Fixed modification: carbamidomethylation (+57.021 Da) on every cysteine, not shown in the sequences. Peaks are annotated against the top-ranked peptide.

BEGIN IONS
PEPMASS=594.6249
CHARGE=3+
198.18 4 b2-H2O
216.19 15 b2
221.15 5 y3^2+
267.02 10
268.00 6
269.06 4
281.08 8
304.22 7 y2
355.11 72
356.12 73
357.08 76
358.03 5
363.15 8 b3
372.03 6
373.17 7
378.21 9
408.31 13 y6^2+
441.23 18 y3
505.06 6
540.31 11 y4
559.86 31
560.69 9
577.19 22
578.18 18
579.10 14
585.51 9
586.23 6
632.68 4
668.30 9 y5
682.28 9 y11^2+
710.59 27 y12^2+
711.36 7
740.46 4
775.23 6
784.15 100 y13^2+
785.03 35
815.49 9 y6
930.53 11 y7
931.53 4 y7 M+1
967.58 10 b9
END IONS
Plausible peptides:
1. SKFGGDFLDFQVHER (prob. 99%)
Error: -0.2 ppm
Explained intensity: 37%
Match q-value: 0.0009
Protein's organism: Saccharomyces cerevisiae

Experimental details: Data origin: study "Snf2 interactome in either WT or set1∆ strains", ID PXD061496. The analysed material came from Saccharomyces cerevisiae. Sample conditions: material: Snf2-GFP affinity purification; extract: GFP nanobody pull-down, in-gel trypsin digest. Proteolytic enzyme: trypsin. Measured on Orbitrap Fusion. MS2 resolution: low (0.5 m/z tolerance).